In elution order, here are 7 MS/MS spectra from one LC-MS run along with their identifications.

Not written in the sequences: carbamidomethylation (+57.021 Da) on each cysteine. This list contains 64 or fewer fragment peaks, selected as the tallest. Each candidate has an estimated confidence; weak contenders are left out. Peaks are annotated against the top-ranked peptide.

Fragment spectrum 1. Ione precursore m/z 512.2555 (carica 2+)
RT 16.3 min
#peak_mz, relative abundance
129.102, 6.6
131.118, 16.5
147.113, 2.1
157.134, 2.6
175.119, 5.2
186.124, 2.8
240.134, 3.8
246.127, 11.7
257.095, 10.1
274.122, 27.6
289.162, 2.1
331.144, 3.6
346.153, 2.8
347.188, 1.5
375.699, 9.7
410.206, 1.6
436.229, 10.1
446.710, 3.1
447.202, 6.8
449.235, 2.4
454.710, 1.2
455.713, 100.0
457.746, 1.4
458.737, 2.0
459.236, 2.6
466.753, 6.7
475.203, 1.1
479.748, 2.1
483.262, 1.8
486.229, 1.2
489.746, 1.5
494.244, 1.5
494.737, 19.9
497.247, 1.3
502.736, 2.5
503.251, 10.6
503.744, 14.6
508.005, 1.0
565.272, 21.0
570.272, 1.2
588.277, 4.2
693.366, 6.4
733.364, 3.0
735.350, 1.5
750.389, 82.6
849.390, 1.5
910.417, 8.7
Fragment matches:
| m/z | ion |
|---|---|
| 175.119 | y1 +R |
| 289.162 | y2 +N |
| 436.229 | y3 +F |
| 565.272 | y4 +E |
| 693.366 | y5 +K |
| 347.188 | y5++ |
| 750.389 | y6 +G |
| 375.699 | y6++ |
| 910.417 | y7 +C |
| 455.713 | y7++ |
| 274.122 | b2 +LC |
| 331.144 | b3 +G |
| 459.236 | b4 +K |
| 588.277 | b5 +E |
| 735.350 | b6 +F |
| 849.390 | b7 +N |
| 733.364 | y6-NH3 |
| 446.710 | y7-H2O++ |
| 447.202 | y7-NH3++ |
| 570.272 | b5-H2O |
| 246.127 | a2 |
| 503.251 | p-H2O++ |
| 503.744 | p-NH3++ |
| 186.124 | int(GK) |
| 346.153 | int(CGK) |
Top hit: LCGKEFNR
ID confidence: very high
Not ruled out: none
PTMs: only the fixed ones; Molecular formula: C43H70N14O13S; Calculated monoisotopic mass: 1022.4967 Da; Precursor mass error: -0.3 ppm; Neutral mass: 1022.496 Da; Residues the ladder does not order: none

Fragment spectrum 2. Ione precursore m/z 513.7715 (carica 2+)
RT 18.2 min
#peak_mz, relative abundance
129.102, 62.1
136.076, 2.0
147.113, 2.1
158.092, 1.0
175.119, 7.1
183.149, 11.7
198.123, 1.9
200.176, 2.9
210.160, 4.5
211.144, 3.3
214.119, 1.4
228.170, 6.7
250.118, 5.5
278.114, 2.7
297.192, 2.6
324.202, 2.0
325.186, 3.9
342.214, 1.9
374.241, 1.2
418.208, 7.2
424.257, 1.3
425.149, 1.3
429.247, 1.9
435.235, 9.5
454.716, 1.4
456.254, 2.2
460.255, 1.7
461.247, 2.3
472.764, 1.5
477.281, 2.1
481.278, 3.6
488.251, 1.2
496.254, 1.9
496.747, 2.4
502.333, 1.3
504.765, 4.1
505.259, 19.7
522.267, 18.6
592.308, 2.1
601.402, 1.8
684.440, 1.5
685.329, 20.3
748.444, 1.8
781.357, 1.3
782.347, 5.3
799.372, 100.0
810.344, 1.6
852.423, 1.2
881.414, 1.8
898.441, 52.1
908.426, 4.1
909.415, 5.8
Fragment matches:
| m/z | ion |
|---|---|
| 175.119 | y1 +R |
| 435.235 | y3 +PY |
| 522.267 | y4 +S |
| 685.329 | y5 +Y |
| 799.372 | y6 +N |
| 898.441 | y7 +V |
| 228.170 | b2 +KV |
| 342.214 | b3 +N |
| 592.308 | b5 +YS |
| 852.423 | b7 +PY |
| 158.092 | y1-NH3 |
| 418.208 | y3-NH3 |
| 781.357 | y6-H2O |
| 782.347 | y6-NH3 |
| 881.414 | y7-NH3 |
| 210.160 | b2-H2O |
| 211.144 | b2-NH3 |
| 324.202 | b3-H2O |
| 325.186 | b3-NH3 |
| 488.251 | b4-NH3 |
| 200.176 | a2 |
| 504.765 | p-H2O++ |
| 505.259 | p-NH3++ |
| 214.119 | int(VN) |
| 250.118 | int(NY-CO) |
| 278.114 | int(NY) |
| 136.076 | imm(Y) |
Top hit: KVNYSPYR
ID confidence: very high
Not ruled out: none
PTMs: none; Molecular formula: C47H71N13O13; Calculated monoisotopic mass: 1025.5294 Da; Precursor mass error: -1.0 ppm; Neutral mass: 1025.528 Da; Residues the ladder does not order: P6-Y7

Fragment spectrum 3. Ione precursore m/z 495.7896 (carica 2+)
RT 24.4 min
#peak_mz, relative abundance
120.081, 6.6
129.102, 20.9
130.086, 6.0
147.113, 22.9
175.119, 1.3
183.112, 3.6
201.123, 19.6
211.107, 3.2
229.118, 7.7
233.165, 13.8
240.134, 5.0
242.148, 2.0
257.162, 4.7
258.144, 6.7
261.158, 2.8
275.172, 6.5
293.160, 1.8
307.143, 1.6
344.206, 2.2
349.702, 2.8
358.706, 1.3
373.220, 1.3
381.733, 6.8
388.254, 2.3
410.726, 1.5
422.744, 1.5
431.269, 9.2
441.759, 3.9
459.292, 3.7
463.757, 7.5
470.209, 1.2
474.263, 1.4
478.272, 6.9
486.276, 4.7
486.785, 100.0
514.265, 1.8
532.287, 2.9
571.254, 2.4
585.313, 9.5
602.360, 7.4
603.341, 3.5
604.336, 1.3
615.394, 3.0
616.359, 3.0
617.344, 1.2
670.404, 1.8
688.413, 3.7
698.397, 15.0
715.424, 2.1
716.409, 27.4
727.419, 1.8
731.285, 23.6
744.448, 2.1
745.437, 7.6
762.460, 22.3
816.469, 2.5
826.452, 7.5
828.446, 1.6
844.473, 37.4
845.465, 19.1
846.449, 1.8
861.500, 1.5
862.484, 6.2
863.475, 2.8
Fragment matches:
| m/z | ion |
|---|---|
| 147.113 | y1 +K |
| 275.172 | y2 +Q |
| 388.254 | y3 +L |
| 459.292 | y4 +A |
| 615.394 | y5 +R |
| 762.460 | y6 +F |
| 381.733 | y6++ |
| 431.269 | y7++ +V |
| 229.118 | b2 +EV |
| 532.287 | b4 +FR |
| 716.409 | b6 +AL |
| 358.706 | b6++ |
| 844.473 | b7 +Q |
| 422.744 | b7++ |
| 129.102 | y1-H2O |
| 130.086 | y1-NH3 |
| 257.162 | y2-H2O |
| 258.144 | y2-NH3 |
| 745.437 | y6-NH3 |
| 373.220 | y6-NH3++ |
| 211.107 | b2-H2O |
| 585.313 | b5-H2O |
| 293.160 | b5-H2O++ |
| 698.397 | b6-H2O |
| 349.702 | b6-H2O++ |
| 826.452 | b7-H2O |
| 201.123 | a2 |
| 688.413 | a6 |
| 816.469 | a7 |
| 486.785 | p-H2O++ |
| 242.148 | int(LQ) |
| 120.081 | imm(F) |
Top hit: EVFRALQK
ID confidence: very high
Not ruled out: none
PTMs: none; Molecular formula: C45H75N13O12; Calculated monoisotopic mass: 989.5658 Da; Precursor mass error: -1.2 ppm; Neutral mass: 989.565 Da; Residues the ladder does not order: none

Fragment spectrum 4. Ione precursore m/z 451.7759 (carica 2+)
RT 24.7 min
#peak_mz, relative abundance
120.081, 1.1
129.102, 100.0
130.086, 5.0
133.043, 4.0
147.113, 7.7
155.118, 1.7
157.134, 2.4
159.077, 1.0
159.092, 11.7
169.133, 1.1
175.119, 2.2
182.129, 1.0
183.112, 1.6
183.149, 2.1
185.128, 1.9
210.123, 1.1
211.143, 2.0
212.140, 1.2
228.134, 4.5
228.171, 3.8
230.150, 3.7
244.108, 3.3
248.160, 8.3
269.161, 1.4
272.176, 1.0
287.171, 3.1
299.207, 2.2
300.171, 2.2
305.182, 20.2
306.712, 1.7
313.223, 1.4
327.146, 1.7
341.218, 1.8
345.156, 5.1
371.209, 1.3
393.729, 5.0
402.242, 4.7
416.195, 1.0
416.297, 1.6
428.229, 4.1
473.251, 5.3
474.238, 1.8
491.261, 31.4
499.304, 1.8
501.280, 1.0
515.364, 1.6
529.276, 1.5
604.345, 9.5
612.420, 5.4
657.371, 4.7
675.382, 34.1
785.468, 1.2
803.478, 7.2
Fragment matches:
| m/z | ion |
|---|---|
| 147.113 | y1 +K |
| 248.160 | y2 +T |
| 305.182 | y3 +G |
| 491.261 | y4 +W |
| 604.345 | y5 +I |
| 675.382 | y6 +A |
| 803.478 | y7 +K |
| 402.242 | y7++ |
| 228.171 | b2 +VK |
| 299.207 | b3 +A |
| 129.102 | y1-H2O |
| 130.086 | y1-NH3 |
| 230.150 | y2-H2O |
| 287.171 | y3-H2O |
| 473.251 | y4-H2O |
| 474.238 | y4-NH3 |
| 657.371 | y6-H2O |
| 785.468 | y7-H2O |
| 393.729 | y7-NH3++ |
| 211.143 | b2-NH3 |
| 157.134 | int(AI-CO) |
| 159.077 | int(GT) |
| 185.128 | int(AI) |
| 244.108 | int(WG) |
| 272.176 | int(IW-CO) |
| 300.171 | int(IW) |
| 313.223 | int(KAI) |
| 327.146 | int(WGT-H2O) |
| 345.156 | int(WGT) |
| 371.209 | int(AIW) |
| 428.229 | int(AIWG) |
| 499.304 | int(KAIW) |
| 159.092 | imm(W) |
Top hit: VKAIWGTK
ID confidence: very high
Not ruled out: none
PTMs: none; Molecular formula: C43H71N11O10; Calculated monoisotopic mass: 901.5385 Da; Precursor mass error: -1.4 ppm; Neutral mass: 901.537 Da; Residues the ladder does not order: none

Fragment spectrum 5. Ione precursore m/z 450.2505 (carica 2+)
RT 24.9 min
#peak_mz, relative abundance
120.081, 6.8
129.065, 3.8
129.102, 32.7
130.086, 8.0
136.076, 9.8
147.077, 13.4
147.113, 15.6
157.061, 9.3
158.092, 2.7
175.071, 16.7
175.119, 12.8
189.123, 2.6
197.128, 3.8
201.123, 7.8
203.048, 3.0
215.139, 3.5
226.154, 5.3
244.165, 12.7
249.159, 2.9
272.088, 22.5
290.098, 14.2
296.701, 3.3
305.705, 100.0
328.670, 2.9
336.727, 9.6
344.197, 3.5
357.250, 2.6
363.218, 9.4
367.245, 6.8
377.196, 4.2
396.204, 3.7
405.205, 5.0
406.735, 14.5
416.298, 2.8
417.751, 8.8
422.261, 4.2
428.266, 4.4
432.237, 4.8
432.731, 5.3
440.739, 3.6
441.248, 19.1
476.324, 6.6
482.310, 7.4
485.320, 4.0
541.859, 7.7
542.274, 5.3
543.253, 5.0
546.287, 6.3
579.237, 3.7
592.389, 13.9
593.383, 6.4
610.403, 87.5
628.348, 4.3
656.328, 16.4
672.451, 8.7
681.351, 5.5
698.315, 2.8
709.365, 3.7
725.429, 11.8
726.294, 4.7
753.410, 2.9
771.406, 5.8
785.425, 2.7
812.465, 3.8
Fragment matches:
| m/z | ion |
|---|---|
| 147.113 | y1 +K |
| 244.165 | y2 +P |
| 357.250 | y3 +L |
| 610.403 | y5 +PR |
| 305.705 | y5++ |
| 725.429 | y6 +D |
| 363.218 | y6++ |
| 812.465 | y7 +S |
| 406.735 | y7++ |
| 175.071 | b2 +SS |
| 290.098 | b3 +D |
| 543.253 | b5 +PR |
| 328.670 | b6++ +L |
| 377.196 | b7++ +P |
| 129.102 | y1-H2O |
| 130.086 | y1-NH3 |
| 226.154 | y2-H2O |
| 157.061 | b2-H2O |
| 272.088 | b3-H2O |
| 147.077 | a2 |
| 441.248 | p-H2O++ |
| 367.245 | int(PRL) |
Top hit: SSDPRLPK
ID confidence: very high
Not ruled out: none
PTMs: none; Molecular formula: C38H66N12O13; Calculated monoisotopic mass: 898.4872 Da; Precursor mass error: -0.9 ppm; Neutral mass: 898.486 Da; Residues the ladder does not order: P4-R5

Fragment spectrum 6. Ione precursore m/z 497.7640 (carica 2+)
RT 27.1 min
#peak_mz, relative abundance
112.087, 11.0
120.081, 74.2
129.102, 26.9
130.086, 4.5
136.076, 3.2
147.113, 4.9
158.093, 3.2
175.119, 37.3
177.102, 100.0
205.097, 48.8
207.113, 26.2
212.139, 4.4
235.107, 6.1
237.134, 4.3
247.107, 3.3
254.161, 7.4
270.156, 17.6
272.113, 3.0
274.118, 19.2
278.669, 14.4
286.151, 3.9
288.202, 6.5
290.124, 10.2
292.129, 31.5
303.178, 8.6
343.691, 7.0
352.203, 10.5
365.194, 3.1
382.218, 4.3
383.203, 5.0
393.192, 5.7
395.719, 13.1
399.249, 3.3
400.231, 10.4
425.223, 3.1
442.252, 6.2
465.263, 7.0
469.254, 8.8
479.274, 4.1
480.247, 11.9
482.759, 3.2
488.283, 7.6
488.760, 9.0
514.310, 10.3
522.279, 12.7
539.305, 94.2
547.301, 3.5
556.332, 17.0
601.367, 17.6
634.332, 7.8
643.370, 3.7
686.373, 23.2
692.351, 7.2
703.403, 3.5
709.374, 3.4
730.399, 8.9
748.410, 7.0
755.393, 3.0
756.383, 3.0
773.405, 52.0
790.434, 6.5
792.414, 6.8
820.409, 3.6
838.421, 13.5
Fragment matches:
| m/z | ion |
|---|---|
| 175.119 | y1 +R |
| 303.178 | y2 +Q |
| 556.332 | y4 +PR |
| 278.669 | y4++ |
| 703.403 | y5 +F |
| 352.203 | y5++ |
| 790.434 | y6 +S |
| 395.719 | y6++ |
| 469.254 | y7++ +F |
| 205.097 | b2 +GF |
| 292.129 | b3 +S |
| 692.351 | b6 +FPR |
| 820.409 | b7 +Q |
| 158.093 | y1-NH3 |
| 286.151 | y2-NH3 |
| 442.252 | y3-NH3 |
| 539.305 | y4-NH3 |
| 270.156 | y4-NH3++ |
| 686.373 | y5-NH3 |
| 343.691 | y5-NH3++ |
| 773.405 | y6-NH3 |
| 274.118 | b3-H2O |
| 177.102 | a2 |
| 792.414 | a7 |
| 488.760 | p-H2O++ |
| 207.113 | int(FS-CO) |
| 235.107 | int(FS) |
| 254.161 | int(PR) |
| 382.218 | int(PRQ) |
| 112.087 | imm(R-NH3) |
| 120.081 | imm(F) |
Top hit: GFSFPRQR
ID confidence: very high
Not ruled out: none
PTMs: none; Molecular formula: C45H67N15O11; Calculated monoisotopic mass: 993.5144 Da; Precursor mass error: -1.0 ppm; Neutral mass: 993.513 Da; Residues the ladder does not order: P5-R6

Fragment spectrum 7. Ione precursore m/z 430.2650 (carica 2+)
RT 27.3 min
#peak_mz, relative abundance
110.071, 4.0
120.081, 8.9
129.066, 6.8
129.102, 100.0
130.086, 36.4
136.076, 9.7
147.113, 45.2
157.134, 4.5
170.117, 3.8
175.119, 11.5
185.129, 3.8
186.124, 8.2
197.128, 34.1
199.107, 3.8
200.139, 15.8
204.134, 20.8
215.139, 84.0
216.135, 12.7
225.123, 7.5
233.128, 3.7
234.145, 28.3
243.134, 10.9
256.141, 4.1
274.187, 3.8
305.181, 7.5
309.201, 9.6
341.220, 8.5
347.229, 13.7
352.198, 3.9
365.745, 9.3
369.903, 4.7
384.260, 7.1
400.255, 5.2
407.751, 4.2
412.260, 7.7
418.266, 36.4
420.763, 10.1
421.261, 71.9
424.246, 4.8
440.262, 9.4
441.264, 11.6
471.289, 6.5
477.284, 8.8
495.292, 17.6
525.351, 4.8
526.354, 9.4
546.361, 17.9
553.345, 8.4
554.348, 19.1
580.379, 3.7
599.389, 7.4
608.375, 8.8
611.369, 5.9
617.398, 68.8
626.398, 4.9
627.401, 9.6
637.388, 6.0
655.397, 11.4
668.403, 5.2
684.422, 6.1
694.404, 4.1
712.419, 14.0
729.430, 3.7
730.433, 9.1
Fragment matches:
| m/z | ion |
|---|---|
| 147.113 | y1 +K |
| 234.145 | y2 +S |
| 347.229 | y3 +L |
| 418.266 | y4 +A |
| 546.361 | y5 +K |
| 617.398 | y6 +A |
| 309.201 | y6++ |
| 365.745 | y7++ +I |
| 243.134 | b2 +EI |
| 129.102 | y1-H2O |
| 130.086 | y1-NH3 |
| 216.135 | y2-H2O |
| 400.255 | y4-H2O |
| 599.389 | y6-H2O |
| 225.123 | b2-H2O |
| 495.292 | b5-H2O |
| 608.375 | b6-H2O |
| 305.181 | b6-NH3++ |
| 215.139 | a2 |
| 421.261 | p-H2O++ |
| 157.134 | int(IA-CO) |
| 185.129 | int(IA) |
| 200.139 | int(AK) |
| 384.260 | int(IAKA) |
Top hit: EIAKALSK
ID confidence: very high
Not ruled out: none
PTMs: none; Molecular formula: C38H70N10O12; Calculated monoisotopic mass: 858.5175 Da; Precursor mass error: -2.3 ppm; Neutral mass: 858.515 Da; Residues the ladder does not order: none

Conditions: Conditions of this sample: run type: standard. MS/MS fragmentation: HCD. Sample: chemically synthesised peptides.